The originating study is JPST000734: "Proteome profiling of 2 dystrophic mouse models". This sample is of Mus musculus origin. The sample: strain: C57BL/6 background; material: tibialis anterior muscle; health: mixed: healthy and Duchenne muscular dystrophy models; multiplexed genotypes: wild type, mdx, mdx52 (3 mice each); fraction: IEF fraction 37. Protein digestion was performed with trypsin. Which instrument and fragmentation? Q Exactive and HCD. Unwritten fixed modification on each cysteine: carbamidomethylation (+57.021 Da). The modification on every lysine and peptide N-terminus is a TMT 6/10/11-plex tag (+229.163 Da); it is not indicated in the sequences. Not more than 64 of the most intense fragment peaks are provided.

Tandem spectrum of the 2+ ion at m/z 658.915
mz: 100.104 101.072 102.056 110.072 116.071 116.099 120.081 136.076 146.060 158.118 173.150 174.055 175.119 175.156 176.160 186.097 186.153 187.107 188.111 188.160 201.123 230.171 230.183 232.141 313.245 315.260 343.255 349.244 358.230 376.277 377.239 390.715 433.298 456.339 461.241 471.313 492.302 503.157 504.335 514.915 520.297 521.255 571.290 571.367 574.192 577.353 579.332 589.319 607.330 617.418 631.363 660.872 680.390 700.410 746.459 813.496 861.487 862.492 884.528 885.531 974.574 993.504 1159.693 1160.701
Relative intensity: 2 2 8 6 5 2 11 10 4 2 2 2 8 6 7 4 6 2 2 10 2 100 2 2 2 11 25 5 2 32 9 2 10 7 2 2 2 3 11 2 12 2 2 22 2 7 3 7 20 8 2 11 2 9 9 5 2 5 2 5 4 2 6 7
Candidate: LLDELAGK
How sure: 0.99
PTMs: only the fixed ones | Formula: C54[13C]8H107N11[15N]2O17 | Theoretical neutral mass: 1315.8117 Da | Share of listed intensity explained: 54% | Cleavages seen: 7 of 7 | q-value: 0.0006 | Observed mass: 1315.815 Da | Order taken from the database: none
Fragment ions:
  376.277 y(1)
  433.298 y(2)
  504.335 y(3)
  617.418 y(4)
  746.459 y(5)
  861.487 y(6)
  974.574 y(7)
  343.255 b(1)
  456.339 b(2)
  571.367 b(3)
  700.410 b(4)
  813.496 b(5)
  884.528 b(6)
  315.260 a(1)
  102.056 imm E
  230.171 whole tag